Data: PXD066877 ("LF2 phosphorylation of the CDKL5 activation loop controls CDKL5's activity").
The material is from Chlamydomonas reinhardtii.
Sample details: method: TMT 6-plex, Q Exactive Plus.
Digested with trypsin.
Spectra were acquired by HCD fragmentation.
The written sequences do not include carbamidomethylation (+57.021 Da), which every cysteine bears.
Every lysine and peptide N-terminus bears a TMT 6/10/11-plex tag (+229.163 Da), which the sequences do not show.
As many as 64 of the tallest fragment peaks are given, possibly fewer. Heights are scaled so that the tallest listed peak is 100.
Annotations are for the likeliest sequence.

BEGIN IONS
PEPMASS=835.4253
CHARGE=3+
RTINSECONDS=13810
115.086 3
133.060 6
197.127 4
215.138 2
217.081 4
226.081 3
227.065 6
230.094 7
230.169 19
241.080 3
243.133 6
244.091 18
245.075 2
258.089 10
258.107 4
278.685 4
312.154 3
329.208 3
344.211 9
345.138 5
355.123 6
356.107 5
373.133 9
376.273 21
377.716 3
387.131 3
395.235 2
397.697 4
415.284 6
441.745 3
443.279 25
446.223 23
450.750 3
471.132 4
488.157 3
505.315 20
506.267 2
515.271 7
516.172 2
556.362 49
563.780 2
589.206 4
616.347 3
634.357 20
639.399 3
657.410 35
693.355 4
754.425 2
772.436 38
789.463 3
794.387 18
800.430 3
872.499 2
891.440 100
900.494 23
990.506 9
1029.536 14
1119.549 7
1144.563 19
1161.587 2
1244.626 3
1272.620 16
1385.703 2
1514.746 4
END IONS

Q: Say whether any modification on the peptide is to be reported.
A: No, there is none to report.

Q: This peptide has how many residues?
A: Residues: 17.

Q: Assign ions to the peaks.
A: 376.273 is y1 +K, 505.315 is y2 +E, 634.357 is y3 +E, 794.387 is y4 +C, 397.697 is y4++, 891.440 is y5 +P, 446.223 is y5++, 990.506 is y6 +V, 1119.549 is y7 +E, 344.211 is b1 +N, 443.279 is b2 +V, 556.362 is b3 +L, 657.410 is b4 +T, 772.436 is b5 +D, 900.494 is b6 +Q, 1029.536 is b7 +E, 1144.563 is b8 +D, 1272.620 is b9 +Q, 1385.703 is b10 +I, 1514.746 is b11 +E, 616.347 is y3-H2O, 639.399 is b4-H2O, 754.425 is b5-H2O, 415.284 is a2, 872.499 is a6, 1244.626 is a9, 197.127 is int VP, 215.138 is int LT, 217.081 is int TD, 227.065 is int ED-H2O, 230.094 is int PC-CO, 243.133 is int IE, 244.091 is int DQ, 245.075 is int ED, 258.089 is int PC, 258.107 is int QE, 345.138 is int TDQ, 355.123 is int DQE-H2O, 373.133 is int DQE, 387.131 is int PCE, 488.157 is int DQED, 516.172 is int PCEE, 230.169 is cleaved tag

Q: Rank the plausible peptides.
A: NVLTDQEDQIEVPCEEK [99%]

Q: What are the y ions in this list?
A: y1, y2, y3, y4, y5, y6 and y7.